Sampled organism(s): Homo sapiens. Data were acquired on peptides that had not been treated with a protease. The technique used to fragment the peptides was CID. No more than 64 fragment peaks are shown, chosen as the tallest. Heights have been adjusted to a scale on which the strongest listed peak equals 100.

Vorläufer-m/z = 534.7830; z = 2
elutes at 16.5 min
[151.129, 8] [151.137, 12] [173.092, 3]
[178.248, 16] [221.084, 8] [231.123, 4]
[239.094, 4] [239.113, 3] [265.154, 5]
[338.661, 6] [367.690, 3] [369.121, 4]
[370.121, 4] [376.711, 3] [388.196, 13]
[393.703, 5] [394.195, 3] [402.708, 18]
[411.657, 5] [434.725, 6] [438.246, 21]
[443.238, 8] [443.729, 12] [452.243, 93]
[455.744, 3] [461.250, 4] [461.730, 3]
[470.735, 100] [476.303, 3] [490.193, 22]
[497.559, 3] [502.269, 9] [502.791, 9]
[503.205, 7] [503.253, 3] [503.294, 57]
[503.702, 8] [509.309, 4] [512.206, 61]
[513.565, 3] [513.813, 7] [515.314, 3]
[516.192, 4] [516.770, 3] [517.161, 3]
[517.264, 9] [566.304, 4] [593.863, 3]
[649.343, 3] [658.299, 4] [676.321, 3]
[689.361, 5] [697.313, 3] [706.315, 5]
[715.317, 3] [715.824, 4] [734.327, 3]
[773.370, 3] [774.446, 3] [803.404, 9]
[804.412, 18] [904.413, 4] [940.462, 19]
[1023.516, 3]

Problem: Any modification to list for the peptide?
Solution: None to report.

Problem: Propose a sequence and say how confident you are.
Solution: KHNSVTHVF [very strong, 99%]

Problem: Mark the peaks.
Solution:
470.735: y8^2+
452.243: b8^2+
940.462: y8
402.708: b7^2+
804.412: b7
443.729: b8-17^2+
803.404: y7
443.238: b8-18^2+
265.154: y2
393.703: b7-18^2+
689.361: y6
566.304: b5
239.113: internal TH
394.195: b7-17^2+
461.730: y8-18^2+
649.343: b6-18

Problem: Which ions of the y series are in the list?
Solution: y2, y6, y7 and y8.

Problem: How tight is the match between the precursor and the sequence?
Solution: The theoretical m/z is 534.7829, which gives an error of +0.2 ppm.

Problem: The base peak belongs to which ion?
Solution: It is y8^2+ at m/z 470.735: the last 8 residues (HNSVTHVF), charge 2+.

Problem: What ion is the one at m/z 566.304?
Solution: For m/z 566.304, the assignment is b5: the first 5 residues (KHNSV), charge 1+.